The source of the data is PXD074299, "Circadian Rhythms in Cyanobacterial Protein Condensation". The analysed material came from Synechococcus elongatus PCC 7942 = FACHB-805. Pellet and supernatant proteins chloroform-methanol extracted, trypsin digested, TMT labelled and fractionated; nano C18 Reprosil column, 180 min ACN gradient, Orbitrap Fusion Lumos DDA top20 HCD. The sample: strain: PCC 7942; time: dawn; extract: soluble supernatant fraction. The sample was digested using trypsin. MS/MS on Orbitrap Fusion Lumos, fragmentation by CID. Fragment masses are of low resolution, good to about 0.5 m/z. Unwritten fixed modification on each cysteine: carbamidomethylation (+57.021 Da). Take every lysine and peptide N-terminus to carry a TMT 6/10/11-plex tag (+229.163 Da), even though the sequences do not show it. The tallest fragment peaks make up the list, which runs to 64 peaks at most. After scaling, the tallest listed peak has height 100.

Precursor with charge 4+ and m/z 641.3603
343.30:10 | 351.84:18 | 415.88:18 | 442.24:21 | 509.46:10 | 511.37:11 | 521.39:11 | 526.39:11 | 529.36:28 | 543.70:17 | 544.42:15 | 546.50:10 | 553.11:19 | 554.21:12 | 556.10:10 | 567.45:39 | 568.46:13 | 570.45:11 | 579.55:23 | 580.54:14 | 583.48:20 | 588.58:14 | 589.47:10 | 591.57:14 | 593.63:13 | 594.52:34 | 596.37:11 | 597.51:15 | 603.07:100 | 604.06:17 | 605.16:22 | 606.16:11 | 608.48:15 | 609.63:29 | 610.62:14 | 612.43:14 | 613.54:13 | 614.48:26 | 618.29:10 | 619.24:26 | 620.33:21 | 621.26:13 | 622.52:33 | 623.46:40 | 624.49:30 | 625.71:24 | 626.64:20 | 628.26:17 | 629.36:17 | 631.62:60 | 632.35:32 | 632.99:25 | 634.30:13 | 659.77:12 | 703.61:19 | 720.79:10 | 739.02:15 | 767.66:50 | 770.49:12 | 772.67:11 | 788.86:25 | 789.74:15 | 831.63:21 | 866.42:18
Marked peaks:
m/z 579.55: b(9)^2
m/z 631.62: y(3)
m/z 703.61: y(10)^2
m/z 739.02: y(11)^2
m/z 767.66: y(12)^2
m/z 831.63: y(13)^2
Peptide matches:
1) EQTVTIQGASTLSQEEVKR [99%]
Modified residues: only the fixed ones
Precursor error: +2.1 ppm
Share of listed intensity explained: 14%
Bond coverage: 5 of 18
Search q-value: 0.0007
Order not fixed by the main ion series: E1-I6, S10-E16, V17-R19